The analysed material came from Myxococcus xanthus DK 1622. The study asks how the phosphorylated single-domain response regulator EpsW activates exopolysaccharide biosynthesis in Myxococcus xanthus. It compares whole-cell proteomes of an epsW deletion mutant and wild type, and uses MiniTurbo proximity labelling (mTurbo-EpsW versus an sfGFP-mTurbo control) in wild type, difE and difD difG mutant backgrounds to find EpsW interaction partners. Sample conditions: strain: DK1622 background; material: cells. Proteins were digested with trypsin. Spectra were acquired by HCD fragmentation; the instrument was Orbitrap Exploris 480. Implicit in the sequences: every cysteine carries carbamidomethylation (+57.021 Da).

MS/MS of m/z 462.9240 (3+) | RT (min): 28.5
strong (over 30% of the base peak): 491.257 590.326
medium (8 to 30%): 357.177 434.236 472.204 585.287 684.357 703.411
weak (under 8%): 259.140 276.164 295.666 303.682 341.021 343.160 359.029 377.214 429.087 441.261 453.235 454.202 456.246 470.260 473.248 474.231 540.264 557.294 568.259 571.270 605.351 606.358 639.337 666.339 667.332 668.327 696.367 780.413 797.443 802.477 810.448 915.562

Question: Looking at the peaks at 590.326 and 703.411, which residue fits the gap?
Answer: The spacing comes out at 113.085. That corresponds to leucine or isoleucine (L/I), residue mass 113.084.

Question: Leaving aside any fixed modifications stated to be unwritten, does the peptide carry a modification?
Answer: Negative.

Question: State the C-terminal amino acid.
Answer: R, arginine.

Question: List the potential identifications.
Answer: DLNEIVLVGGTTR
ID confidence: near certain
Alternative assignments: none in contention

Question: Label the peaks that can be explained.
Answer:
m/z 491.257: y5+
m/z 590.326: y6+
m/z 472.204: b4+
m/z 684.357: b6+
m/z 585.287: b5+
m/z 434.236: y4+
m/z 703.411: y7+
m/z 357.177: int(LNE)
m/z 802.477: y8+
m/z 667.332: b6-NH3+
m/z 343.160: b3+
m/z 456.246: int(NEIV)
m/z 295.666: y6++
m/z 557.294: a5+
m/z 377.214: y3+
m/z 797.443: b7+
m/z 276.164: y2+
m/z 568.259: b5-NH3+
m/z 259.140: y2-NH3+
m/z 473.248: y5-H2O+
m/z 666.339: b6-H2O+
m/z 474.231: y5-NH3+
m/z 915.562: y9+
m/z 780.413: b7-NH3+
m/z 470.260: int(LNEI)

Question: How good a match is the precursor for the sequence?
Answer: -0.9 ppm, based on a calculated m/z of 462.9244.